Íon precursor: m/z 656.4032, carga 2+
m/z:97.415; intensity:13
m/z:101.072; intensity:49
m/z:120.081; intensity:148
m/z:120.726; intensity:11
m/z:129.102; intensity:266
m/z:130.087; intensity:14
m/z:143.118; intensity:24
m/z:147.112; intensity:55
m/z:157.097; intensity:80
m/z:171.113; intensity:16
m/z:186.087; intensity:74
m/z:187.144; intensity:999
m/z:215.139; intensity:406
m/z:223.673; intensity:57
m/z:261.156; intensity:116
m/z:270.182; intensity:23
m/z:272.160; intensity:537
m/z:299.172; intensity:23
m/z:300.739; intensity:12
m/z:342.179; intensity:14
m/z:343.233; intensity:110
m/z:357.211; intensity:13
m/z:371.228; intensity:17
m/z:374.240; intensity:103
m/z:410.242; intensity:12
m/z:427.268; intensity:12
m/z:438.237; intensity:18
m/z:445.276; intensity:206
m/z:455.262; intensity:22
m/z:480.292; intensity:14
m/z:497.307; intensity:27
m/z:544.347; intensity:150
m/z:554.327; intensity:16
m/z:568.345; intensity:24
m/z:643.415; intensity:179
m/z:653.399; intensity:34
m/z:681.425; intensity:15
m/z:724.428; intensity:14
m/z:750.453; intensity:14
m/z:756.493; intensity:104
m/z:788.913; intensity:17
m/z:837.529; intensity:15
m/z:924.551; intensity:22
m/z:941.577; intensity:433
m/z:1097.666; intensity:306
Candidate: TLGVGQIVVALNK
Confidence in the match: 99%
PTMs: none
Theoretical neutral mass: 1310.7922 Da
Bonds covered: 10 of 12
Source protein: Elongation factor 1-alpha (ef1a, A0A060HQ54)
Location: 144-156
Peak labels: {"147.112": "y1", "261.156": "y2", "374.240": "y3", "445.276": "y4", "544.347": "y5", "643.415": "y6", "756.493": "y7", "941.577": "y9", "1097.666": "y11", "215.139": "b2", "272.160": "b3", "371.228": "b4", "129.102": "y1-18", "130.087": "y1-17", "357.211": "y3-17", "427.268": "y4-18", "924.551": "y9-17", "410.242": "b5-18", "750.453": "b8-18", "187.144": "a2", "343.233": "a4", "143.118": "internal LG-28", "157.097": "internal GV", "171.113": "internal LG", "186.087": "internal GQ", "270.182": "internal LGV", "299.172": "internal GQI", "342.179": "internal GVGQ", "101.072": "immonium Q"}

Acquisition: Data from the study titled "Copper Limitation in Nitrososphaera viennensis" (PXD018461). Source species: Nitrososphaera viennensis EN76. Sample conditions: strain: EN76; material: cells; treatment: copper limitation (TETA chelator); time: 13 days; extract: TRIzol protein extract. The proteins had been digested by trypsin. The experiment used Q Exactive Plus as its mass spectrometer. Charge deconvolution was applied to those fragments whose charge was readable.